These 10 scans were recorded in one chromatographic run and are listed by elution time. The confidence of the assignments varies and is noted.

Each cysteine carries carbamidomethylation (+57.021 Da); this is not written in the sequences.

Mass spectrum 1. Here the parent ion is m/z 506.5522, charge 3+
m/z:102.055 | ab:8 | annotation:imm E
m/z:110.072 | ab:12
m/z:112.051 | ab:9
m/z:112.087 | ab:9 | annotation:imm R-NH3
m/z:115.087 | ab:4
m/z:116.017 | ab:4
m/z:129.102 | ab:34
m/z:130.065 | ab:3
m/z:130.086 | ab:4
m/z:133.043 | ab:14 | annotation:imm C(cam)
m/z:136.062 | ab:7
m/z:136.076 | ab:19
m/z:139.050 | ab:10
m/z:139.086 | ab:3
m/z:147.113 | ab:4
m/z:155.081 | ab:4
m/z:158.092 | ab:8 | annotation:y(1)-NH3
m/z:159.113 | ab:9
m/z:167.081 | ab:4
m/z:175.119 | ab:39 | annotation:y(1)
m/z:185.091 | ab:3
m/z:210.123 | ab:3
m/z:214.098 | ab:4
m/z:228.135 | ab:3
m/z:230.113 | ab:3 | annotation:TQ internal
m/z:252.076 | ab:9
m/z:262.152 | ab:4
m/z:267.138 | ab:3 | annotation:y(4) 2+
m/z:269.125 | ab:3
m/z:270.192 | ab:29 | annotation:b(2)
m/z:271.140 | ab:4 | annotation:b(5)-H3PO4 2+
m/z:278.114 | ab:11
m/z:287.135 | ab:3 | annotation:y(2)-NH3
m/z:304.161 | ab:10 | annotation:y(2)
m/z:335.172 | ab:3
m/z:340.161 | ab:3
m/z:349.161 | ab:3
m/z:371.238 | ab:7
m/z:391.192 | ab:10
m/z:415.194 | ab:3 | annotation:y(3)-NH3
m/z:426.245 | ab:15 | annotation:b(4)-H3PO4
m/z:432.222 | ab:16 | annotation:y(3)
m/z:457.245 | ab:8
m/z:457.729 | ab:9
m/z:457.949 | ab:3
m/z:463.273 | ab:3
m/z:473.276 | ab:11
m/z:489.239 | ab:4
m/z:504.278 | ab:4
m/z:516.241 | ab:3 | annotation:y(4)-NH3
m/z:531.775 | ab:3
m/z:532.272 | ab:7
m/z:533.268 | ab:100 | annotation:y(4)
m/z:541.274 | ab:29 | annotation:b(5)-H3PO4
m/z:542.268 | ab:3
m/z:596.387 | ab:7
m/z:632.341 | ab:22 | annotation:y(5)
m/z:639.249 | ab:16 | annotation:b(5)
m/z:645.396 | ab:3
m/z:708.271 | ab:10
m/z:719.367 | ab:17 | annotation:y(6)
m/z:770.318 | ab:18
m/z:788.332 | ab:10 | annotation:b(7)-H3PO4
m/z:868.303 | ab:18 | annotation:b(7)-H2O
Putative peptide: RLS[+79.9663]SDCSVTQER, probability 60%; or RLSS[+79.9663]DCSVTQER, probability 40%
The peaks do not settle the modification site.
Protein: Serine/threonine-protein kinase Nek4 (NEK4, P51957) | Species: Homo sapiens

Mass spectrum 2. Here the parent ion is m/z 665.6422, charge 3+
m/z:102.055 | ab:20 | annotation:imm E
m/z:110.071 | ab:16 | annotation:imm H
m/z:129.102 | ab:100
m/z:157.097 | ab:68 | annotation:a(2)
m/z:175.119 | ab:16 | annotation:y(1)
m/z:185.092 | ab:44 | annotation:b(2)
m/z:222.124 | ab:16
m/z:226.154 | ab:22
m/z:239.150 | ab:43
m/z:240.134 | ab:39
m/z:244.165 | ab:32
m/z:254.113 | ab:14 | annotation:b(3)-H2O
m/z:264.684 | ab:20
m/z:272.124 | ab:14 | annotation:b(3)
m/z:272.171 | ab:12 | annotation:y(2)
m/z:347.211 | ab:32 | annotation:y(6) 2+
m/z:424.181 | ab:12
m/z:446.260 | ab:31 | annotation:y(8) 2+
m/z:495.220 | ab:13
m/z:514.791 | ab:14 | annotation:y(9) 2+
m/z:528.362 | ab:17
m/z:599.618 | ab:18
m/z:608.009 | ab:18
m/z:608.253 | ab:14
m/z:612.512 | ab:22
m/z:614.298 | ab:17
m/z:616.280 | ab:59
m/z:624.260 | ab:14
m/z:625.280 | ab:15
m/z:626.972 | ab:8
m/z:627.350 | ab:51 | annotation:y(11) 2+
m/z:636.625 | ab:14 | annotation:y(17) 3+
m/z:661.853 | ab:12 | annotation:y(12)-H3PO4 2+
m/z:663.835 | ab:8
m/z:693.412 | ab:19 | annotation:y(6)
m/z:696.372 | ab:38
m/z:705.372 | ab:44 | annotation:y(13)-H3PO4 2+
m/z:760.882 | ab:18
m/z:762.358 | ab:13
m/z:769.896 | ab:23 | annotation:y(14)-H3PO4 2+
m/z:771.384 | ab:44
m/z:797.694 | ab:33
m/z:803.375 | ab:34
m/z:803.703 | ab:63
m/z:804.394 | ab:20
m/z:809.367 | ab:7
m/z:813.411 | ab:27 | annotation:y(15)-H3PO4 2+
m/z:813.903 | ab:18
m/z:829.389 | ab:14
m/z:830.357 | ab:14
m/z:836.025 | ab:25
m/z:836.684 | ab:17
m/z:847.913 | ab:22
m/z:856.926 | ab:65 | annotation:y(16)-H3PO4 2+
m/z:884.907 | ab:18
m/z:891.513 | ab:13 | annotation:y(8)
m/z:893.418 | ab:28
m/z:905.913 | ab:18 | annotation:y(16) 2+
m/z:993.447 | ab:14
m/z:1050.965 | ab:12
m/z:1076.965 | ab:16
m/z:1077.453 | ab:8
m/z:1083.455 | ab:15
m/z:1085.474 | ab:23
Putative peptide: SPSSESS[+79.9663]PQHPTPPARPR, probability 98%
Matched intensity: 36% | Protein: Dual specificity mitogen-activated protein kinase kinase 7 (MAP2K7, O14733) | Species: Homo sapiens

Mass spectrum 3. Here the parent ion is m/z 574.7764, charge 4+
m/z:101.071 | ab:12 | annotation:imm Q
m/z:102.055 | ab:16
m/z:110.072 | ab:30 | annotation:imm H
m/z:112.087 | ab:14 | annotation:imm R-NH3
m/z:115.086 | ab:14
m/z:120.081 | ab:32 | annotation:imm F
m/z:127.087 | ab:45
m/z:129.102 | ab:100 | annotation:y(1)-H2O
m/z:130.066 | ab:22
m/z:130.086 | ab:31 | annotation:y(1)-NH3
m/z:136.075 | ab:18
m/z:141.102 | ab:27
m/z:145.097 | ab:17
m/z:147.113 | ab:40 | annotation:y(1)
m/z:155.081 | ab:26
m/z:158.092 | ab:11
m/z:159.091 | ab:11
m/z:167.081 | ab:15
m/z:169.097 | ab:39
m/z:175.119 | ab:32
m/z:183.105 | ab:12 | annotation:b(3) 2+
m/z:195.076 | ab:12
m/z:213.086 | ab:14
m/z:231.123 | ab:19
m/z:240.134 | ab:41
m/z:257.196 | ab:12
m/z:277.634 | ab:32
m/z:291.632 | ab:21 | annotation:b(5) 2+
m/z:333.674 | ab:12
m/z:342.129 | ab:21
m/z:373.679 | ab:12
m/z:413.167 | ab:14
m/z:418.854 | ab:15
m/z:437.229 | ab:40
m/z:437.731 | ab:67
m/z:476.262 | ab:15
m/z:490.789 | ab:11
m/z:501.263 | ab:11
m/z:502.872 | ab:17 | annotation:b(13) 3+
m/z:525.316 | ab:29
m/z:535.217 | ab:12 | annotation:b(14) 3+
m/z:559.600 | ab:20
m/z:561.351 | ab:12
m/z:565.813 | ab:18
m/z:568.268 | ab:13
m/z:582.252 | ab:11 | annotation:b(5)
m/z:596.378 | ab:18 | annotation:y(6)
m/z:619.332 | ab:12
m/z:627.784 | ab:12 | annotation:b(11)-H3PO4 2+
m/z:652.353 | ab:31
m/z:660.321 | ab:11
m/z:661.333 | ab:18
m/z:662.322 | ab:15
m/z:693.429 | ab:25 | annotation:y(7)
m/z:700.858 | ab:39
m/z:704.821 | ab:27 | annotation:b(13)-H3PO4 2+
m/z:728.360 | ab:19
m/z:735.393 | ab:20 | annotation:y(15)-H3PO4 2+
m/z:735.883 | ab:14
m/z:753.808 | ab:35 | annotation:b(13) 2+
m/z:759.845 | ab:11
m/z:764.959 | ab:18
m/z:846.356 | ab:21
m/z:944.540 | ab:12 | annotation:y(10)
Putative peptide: RAHGCFQDGRS[+79.9663]PGPPPPVGVK, probability 90%
Matched intensity: 34% | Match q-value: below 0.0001 | Protein: Probable E3 ubiquitin-protein ligase IRF2BPL (IRF2BPL, Q9H1B7) | Species: Homo sapiens

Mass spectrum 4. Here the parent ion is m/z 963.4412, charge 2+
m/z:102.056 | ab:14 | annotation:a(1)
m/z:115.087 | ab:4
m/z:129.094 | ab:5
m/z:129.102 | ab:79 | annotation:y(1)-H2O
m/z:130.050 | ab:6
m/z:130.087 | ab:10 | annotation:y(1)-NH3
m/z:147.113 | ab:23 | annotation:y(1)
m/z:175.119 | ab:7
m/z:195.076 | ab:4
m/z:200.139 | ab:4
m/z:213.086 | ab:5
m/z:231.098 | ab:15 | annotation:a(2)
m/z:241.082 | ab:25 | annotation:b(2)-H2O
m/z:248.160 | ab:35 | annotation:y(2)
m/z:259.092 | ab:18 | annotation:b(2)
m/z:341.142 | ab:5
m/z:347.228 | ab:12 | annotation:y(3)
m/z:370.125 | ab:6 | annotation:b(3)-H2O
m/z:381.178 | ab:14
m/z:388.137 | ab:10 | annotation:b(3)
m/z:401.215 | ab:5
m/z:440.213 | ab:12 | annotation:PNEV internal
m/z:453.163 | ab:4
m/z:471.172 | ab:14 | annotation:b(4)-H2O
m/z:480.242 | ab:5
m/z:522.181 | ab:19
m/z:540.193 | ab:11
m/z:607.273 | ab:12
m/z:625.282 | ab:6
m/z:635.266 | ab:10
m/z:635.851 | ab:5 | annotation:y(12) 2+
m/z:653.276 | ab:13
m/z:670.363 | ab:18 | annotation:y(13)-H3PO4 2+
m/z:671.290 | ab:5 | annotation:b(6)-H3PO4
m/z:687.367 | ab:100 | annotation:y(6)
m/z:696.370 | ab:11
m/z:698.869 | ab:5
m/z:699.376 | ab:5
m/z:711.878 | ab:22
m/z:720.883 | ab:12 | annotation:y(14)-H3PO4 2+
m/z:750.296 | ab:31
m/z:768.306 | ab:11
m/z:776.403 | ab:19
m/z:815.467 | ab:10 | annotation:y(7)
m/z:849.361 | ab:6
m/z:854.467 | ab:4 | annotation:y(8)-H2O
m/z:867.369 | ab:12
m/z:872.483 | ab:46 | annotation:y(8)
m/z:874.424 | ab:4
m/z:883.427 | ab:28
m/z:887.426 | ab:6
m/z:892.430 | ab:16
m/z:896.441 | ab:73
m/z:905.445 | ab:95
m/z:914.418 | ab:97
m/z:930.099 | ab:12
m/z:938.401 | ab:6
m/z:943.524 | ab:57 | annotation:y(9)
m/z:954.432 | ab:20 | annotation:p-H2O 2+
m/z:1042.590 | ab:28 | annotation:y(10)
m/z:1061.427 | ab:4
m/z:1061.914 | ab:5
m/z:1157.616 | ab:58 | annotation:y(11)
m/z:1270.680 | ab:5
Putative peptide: EEETS[+79.9663]IDVAGKPNEVTK, probability 90%; or EEET[+79.9663]SIDVAGKPNEVTK, probability 10%
The peaks do not settle the modification site.
Matched intensity: 51% | Protein: Monocarboxylate transporter 1 (SLC16A1, P53985) | Species: Homo sapiens

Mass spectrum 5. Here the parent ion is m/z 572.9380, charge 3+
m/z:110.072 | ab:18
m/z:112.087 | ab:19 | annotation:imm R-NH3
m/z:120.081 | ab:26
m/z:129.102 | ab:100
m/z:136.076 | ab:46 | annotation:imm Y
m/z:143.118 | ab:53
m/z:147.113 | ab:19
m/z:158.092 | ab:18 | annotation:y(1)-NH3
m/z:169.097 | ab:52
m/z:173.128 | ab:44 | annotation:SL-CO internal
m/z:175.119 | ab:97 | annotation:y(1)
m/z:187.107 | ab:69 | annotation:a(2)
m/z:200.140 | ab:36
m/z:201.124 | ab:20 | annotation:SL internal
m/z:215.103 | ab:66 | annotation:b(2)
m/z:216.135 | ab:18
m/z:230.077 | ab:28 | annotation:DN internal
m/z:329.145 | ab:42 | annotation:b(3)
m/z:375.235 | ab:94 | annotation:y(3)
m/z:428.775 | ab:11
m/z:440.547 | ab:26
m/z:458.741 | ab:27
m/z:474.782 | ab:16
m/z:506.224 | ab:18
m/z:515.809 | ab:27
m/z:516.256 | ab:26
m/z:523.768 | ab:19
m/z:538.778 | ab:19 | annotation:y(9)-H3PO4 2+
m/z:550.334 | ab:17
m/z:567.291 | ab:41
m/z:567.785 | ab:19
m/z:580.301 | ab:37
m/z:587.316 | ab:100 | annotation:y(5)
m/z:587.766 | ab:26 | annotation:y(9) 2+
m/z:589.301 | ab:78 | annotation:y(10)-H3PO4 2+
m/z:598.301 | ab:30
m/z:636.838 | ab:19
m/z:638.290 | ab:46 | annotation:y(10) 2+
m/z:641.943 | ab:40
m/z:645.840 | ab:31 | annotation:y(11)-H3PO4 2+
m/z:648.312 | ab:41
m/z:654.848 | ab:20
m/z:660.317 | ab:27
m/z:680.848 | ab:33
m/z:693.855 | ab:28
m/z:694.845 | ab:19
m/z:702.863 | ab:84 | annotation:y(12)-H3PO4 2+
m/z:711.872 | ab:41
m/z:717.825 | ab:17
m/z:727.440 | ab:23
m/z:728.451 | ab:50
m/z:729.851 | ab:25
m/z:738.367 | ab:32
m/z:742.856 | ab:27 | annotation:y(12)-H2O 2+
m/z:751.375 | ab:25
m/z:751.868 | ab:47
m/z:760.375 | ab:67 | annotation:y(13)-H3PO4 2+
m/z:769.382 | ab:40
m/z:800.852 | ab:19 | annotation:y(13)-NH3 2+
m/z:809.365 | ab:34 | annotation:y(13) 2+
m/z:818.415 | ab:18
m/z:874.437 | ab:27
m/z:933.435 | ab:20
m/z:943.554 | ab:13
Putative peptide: VDNLTYRTS[+79.9663]PDSLR, probability 90%; or VDNLTYRT[+79.9663]SPDSLR, probability 5%
The peaks do not settle the modification site.
Matched intensity: 46% | Protein: Serine/arginine-rich splicing factor 8 (SRSF8, Q9BRL6) | Species: Homo sapiens

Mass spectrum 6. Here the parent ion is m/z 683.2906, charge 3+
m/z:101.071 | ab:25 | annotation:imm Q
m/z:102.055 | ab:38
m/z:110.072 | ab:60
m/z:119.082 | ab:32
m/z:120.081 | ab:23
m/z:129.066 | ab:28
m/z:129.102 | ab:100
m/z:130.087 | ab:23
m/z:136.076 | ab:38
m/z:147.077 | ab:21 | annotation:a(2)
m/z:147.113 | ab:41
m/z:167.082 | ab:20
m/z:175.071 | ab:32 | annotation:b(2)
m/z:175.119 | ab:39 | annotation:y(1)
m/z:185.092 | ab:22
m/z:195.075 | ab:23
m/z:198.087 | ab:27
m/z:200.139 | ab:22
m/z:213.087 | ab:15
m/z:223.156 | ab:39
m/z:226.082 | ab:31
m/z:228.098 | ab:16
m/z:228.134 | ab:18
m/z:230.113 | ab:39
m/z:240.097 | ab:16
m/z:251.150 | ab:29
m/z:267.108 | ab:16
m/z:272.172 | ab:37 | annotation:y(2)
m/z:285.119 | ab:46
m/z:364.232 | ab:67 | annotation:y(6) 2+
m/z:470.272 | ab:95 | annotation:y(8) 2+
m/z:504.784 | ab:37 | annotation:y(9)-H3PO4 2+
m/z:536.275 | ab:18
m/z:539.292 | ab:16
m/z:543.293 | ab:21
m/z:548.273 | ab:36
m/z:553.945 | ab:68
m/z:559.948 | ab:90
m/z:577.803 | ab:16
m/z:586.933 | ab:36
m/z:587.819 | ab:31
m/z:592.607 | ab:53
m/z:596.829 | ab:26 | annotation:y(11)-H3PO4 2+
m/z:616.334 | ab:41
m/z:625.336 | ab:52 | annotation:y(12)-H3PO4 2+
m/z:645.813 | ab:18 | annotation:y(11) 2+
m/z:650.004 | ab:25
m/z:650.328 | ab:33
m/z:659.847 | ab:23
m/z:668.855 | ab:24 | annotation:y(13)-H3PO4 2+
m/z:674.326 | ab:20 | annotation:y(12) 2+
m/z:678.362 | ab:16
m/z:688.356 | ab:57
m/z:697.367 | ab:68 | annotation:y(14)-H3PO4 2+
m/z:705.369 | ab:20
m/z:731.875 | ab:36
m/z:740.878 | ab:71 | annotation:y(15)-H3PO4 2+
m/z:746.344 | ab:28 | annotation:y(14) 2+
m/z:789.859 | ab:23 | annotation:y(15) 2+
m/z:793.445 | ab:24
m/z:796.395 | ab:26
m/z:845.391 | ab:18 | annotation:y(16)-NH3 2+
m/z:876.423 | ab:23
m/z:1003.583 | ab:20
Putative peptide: SSS[+79.9663]QSGSGPSS[+79.9663]PDSVLRPR, probability 75%; or S[+79.9663]SSQSGSGPSS[+79.9663]PDSVLRPR, probability 10%; or SS[+79.9663]SQSGSGPSS[+79.9663]PDSVLRPR, probability 10%
The peaks do not settle the modification site.
Protein: Leucine-rich repeat and calponin homology domain-containing protein 4 (LRCH4, O75427) | Species: Homo sapiens

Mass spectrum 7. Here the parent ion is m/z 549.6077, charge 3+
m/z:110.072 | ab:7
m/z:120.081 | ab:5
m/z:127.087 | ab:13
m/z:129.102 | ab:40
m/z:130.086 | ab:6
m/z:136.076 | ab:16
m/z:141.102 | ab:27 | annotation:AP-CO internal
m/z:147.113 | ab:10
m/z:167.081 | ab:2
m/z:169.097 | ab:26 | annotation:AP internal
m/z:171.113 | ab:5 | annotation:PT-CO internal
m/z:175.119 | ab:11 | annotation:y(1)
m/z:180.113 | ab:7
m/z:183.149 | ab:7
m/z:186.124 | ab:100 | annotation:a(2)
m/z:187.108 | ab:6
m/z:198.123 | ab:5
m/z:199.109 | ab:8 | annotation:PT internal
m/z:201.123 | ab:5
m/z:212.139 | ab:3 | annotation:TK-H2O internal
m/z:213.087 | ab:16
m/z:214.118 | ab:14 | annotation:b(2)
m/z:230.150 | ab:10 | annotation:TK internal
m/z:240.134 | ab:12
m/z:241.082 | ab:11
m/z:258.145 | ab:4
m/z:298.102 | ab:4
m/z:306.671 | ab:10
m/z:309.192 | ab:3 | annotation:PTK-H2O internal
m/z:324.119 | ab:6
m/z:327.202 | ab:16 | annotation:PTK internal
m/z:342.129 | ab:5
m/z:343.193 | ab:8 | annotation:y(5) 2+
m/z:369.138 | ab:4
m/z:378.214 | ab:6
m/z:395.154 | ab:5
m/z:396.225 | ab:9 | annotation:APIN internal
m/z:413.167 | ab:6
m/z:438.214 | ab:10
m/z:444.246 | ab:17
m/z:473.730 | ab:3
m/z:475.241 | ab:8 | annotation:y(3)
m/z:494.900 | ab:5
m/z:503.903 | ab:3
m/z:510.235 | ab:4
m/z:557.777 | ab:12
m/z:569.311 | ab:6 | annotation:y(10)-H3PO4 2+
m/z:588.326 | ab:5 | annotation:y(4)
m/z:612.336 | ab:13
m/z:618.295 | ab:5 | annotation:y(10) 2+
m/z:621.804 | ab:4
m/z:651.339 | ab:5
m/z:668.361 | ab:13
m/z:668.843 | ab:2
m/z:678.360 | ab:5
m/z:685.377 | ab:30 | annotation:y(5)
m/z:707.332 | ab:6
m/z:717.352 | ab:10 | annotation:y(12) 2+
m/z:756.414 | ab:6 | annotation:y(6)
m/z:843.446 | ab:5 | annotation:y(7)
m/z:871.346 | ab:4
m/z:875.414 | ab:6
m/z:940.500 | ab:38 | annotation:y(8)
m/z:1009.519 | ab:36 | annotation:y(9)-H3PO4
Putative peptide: NVPTKS[+79.9663]PSAPINWR, probability 99%
Matched intensity: 54% | Protein: Mitogen-activated protein kinase kinase kinase 3 (MAP3K3, Q99759) | Species: Homo sapiens

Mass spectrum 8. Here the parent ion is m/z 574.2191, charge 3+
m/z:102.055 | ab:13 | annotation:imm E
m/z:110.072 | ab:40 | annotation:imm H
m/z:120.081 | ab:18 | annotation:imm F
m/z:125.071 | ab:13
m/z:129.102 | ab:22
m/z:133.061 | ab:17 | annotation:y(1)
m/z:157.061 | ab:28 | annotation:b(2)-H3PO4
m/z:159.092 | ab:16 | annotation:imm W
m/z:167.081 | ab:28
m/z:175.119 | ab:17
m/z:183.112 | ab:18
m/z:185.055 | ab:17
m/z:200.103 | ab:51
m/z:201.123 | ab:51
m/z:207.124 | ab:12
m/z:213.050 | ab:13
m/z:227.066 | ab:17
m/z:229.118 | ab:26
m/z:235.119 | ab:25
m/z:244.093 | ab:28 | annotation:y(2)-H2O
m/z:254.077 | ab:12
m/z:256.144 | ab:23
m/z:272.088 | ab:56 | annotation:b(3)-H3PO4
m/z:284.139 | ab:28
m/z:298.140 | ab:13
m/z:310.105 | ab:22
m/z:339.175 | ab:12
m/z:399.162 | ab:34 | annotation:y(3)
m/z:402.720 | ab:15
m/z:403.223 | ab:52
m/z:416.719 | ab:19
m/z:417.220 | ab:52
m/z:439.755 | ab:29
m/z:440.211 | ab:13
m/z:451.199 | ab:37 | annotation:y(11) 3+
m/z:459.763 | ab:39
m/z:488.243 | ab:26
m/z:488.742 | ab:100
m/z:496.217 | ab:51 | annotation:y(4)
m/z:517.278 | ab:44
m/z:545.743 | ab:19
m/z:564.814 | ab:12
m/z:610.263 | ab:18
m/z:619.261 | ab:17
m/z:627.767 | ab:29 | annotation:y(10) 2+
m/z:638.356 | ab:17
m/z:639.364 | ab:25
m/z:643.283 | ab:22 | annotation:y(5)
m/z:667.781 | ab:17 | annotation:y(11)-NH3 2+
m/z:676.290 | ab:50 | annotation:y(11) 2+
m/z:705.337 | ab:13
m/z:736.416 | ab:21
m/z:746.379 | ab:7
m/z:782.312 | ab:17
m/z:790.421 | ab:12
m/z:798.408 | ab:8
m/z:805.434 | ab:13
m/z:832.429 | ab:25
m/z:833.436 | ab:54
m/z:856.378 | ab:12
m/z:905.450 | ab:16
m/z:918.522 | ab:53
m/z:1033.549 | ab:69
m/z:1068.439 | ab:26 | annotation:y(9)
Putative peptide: SS[+79.9663]DPWSNSHFPHEN, probability 60%; or S[+79.9663]SDPWSNSHFPHEN, probability 35%
The peaks do not settle the modification site.
Protein: Transmembrane protein 131 (TMEM131, Q92545) | Species: Homo sapiens

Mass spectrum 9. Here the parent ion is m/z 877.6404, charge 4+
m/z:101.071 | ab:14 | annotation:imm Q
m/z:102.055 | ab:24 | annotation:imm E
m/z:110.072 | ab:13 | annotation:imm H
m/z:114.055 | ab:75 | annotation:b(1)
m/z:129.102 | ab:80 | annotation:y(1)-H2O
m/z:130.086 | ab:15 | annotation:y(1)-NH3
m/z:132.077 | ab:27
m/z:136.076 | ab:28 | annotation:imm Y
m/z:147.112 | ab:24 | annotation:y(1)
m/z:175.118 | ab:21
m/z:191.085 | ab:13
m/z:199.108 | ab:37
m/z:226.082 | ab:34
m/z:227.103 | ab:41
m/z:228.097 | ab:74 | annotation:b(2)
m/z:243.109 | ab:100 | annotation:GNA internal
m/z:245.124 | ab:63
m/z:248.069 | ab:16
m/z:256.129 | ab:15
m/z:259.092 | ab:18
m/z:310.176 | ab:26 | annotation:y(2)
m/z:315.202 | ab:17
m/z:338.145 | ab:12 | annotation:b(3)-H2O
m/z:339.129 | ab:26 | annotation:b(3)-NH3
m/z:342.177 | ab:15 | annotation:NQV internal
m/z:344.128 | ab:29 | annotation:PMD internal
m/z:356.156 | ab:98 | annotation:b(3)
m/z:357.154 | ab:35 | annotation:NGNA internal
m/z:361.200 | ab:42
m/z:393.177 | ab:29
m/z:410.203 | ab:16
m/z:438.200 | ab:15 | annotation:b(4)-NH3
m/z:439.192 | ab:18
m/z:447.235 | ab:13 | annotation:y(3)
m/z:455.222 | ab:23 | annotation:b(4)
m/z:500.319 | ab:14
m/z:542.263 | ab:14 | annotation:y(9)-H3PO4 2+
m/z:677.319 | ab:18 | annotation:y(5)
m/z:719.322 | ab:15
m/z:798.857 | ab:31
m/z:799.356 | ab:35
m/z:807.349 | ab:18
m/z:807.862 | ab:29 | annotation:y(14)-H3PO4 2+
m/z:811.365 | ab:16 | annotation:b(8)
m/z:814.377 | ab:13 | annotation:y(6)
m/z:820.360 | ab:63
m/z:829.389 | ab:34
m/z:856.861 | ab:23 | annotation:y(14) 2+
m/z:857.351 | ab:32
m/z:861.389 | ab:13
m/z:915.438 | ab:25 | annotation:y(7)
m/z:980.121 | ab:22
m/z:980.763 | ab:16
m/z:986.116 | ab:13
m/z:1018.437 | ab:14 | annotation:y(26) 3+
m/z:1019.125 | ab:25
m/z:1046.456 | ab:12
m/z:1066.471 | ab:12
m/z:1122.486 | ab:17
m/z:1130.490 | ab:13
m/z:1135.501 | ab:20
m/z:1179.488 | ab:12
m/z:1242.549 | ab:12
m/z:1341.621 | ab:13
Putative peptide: [+42.0106]-ANQVNGNAVQLKEEEEPMDTSS[+79.9663]VTHTEHYK, probability 75%; or [+42.0106]-ANQVNGNAVQLKEEEEPMDTS[+79.9663]SVTHTEHYK, probability 10%; or [+42.0106]-ANQVNGNAVQLKEEEEPMDT[+79.9663]SSVTHTEHYK, probability 5%
The peaks do not settle the modification site.
Protein: Heterogeneous nuclear ribonucleoprotein R (HNRNPR, O43390) | Species: Homo sapiens

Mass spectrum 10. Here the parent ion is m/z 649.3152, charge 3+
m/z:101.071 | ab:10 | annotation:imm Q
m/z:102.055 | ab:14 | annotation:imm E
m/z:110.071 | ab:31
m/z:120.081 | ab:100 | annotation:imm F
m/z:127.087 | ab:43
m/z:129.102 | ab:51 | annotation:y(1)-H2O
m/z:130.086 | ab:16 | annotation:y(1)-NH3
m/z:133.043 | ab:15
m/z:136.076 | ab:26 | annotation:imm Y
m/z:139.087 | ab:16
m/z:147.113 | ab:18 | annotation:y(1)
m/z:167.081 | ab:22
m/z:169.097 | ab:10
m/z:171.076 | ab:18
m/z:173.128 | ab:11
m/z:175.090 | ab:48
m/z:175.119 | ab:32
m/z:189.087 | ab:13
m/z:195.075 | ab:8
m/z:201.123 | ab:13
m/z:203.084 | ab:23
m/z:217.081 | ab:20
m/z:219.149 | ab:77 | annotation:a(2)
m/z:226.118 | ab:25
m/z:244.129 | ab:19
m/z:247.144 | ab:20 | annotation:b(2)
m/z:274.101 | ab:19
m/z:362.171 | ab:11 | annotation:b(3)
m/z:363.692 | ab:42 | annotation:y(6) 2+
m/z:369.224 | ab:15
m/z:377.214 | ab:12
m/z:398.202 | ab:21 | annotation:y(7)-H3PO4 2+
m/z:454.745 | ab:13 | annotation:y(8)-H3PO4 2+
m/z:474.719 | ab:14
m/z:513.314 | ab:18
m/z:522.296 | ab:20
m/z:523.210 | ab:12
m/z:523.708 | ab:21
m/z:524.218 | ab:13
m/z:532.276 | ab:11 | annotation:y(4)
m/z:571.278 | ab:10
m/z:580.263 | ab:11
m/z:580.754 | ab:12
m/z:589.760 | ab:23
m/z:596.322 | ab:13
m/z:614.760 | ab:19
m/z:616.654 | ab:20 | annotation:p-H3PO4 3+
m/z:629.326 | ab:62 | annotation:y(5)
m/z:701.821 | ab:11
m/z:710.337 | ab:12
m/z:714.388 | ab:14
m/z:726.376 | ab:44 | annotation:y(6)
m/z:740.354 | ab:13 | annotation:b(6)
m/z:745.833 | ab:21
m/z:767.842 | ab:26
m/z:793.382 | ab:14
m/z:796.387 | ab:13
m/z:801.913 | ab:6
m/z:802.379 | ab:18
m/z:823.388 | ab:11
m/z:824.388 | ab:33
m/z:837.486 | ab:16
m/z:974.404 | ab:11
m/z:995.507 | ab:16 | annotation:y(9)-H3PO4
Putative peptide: FVDKYSISLS[+79.9663]PPEQQK, probability 90%; or FVDKYSIS[+79.9663]LSPPEQQK, probability 5%
The peaks do not settle the modification site.
Matched intensity: 42% | Protein: Arf-GAP with coiled-coil, ANK repeat and PH domain-containing protein 2 (ACAP2, Q15057) | Species: Homo sapiens

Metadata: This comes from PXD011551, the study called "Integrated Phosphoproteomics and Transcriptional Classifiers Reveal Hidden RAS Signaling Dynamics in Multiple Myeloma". Origin (species): Homo sapiens. Recorded for this sample: health: multiple myeloma; strain: MM.1S; extract: phosphopeptide enrichment (Fe3+-IMAC). Protein cleavage by trypsin. Which instrument and fragmentation? Q Exactive Plus and HCD.